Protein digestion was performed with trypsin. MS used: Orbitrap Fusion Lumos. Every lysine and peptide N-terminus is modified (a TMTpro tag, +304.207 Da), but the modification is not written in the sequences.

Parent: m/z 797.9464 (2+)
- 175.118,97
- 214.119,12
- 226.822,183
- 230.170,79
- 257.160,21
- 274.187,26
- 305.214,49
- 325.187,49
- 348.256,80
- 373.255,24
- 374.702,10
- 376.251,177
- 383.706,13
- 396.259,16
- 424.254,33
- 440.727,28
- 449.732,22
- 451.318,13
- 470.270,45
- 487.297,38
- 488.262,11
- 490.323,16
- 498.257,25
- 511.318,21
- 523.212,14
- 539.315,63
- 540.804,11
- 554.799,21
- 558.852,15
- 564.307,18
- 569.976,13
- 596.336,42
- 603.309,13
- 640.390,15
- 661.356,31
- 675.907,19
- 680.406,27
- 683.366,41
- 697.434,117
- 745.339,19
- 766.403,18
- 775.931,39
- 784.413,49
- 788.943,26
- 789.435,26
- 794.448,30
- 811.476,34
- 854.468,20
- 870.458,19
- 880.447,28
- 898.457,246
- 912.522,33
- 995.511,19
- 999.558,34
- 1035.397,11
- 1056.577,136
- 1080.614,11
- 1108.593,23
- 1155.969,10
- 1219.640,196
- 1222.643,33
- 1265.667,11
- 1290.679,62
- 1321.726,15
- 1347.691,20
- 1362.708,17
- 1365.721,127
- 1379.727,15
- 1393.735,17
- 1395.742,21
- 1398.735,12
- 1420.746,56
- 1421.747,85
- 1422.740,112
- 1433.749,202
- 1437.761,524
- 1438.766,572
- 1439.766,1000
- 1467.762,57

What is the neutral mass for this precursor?
1593.878 Da; that is (m/z − 1.00728) times 2.

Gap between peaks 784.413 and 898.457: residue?
The spacing of 114.044 matches asparagine (N), whose residue mass is 114.043.

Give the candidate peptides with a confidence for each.
#1 AYGSTNPINVVR (0.99)

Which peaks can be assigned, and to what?
175.118 y1
257.160 y2-NH3
274.187 y2
305.214 cleaved tag
325.187 int. NPI
348.256 a1
373.255 y3
376.251 b1
424.254 int. PINV
470.270 y4-NH3
487.297 y4
511.318 a2
539.315 b2
596.336 b3
680.406 y6-NH3
683.366 b4
697.434 y6
766.403 b5-H2O
784.413 b5
788.943 precursor-H2O++
789.435 precursor-NH3++
794.448 y7-NH3
811.476 y7
870.458 a6
880.447 b6-H2O
898.457 b6
912.522 y8
995.511 b7
999.558 y9
1056.577 y10
1108.593 b8
1219.640 y11
1222.643 b9

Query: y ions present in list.
y1, y2, y3, y4, y6, y7, y8, y9, y10 and y11.